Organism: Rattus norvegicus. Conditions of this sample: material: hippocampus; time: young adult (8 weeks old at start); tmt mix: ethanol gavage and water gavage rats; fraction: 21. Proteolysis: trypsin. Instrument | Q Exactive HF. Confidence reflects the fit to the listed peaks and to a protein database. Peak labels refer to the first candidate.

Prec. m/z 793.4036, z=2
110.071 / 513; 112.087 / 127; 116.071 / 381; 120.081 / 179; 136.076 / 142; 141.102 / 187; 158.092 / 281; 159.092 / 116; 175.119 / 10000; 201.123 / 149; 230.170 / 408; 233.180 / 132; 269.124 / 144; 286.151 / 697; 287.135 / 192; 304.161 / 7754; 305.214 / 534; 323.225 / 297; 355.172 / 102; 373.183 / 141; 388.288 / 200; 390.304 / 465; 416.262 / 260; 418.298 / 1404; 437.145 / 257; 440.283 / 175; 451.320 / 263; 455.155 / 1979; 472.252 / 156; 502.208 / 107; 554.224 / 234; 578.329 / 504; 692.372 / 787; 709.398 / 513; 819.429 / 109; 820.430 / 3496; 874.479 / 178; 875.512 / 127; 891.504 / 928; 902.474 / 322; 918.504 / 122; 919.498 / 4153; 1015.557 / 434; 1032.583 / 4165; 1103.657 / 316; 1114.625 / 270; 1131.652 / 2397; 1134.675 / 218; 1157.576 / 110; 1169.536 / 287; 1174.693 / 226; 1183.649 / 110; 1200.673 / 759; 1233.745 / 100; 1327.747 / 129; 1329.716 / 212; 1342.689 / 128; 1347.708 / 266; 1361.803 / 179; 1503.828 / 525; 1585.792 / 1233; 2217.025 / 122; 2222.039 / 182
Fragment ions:
y1 175.119
y2 304.161
y3 455.155
y4 554.224
b1 418.298
b2 578.329
b3 692.372
b4 820.430
b5 919.498
b6 1032.583
b7 1131.652
y1-NH3 158.092
y2-H2O 286.151
y2-NH3 287.135
y3-H2O 437.145
b5-NH3 902.474
b6-NH3 1015.557
b7-NH3 1114.625
a1 390.304
a5 891.504
a7 1103.657
prec 1585.792
QVLV internal 440.283
C(cam)NQV internal 502.208
R-NH3 immonium 112.087
intact tag 305.214
Putative peptide: (tmtpro)-IC(cam)NQVLVC(triox)ER (90%)
Molecular formula: C58[13C]7H113N17[15N]2O22S2; Calculated mass: 1584.7925 Da; Precursor mass error: +0.1 ppm; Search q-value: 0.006; Observed mass: 1584.793 Da; Residues the ladder does not order: none